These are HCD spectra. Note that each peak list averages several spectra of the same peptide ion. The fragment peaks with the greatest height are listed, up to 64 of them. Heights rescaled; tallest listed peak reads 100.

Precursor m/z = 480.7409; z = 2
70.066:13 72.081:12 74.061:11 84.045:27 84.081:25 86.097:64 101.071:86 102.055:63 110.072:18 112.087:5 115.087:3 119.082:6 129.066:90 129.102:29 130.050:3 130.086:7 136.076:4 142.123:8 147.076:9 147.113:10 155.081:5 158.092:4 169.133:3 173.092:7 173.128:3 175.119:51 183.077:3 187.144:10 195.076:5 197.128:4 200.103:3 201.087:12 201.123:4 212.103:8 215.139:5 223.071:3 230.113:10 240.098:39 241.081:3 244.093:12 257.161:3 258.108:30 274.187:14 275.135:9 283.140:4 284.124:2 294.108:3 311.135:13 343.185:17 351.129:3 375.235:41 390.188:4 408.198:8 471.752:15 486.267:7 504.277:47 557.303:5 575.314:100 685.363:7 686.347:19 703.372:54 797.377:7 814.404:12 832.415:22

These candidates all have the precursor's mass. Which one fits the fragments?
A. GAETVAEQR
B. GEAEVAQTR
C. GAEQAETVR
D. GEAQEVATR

Option C. Matched ions (b and y): 5 for A, 3 for B, 9 for C and 4 for D.

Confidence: 99%
Peak identities: 175.12 is y1 +R, 274.19 is y2 +V, 375.24 is y3 +T, 504.28 is y4 +E, 575.31 is y5 +A, 703.37 is y6 +Q, 832.42 is y7 +E, 129.07 is b2 +GA, 258.11 is b3 +E, 158.09 is y1-17, 257.16 is y2-17, 486.27 is y4-18, 557.30 is y5-18, 685.36 is y6-18, 686.35 is y6-17, 343.19 is y6-18^2+, 814.40 is y7-18, 408.20 is y7-17^2+, 240.10 is b3-18, 101.07 is a2, 230.11 is a3, 173.09 is int AE-28, 173.13 is int TV-28, 183.08 is int AE-18, 200.10 is int QA, 201.09 is int AE, 201.12 is int TV, 72.08 is imm(V), 74.06 is imm(T), 84.05 is imm(E-18), 102.06 is imm(E), 112.09 is imm(R-17)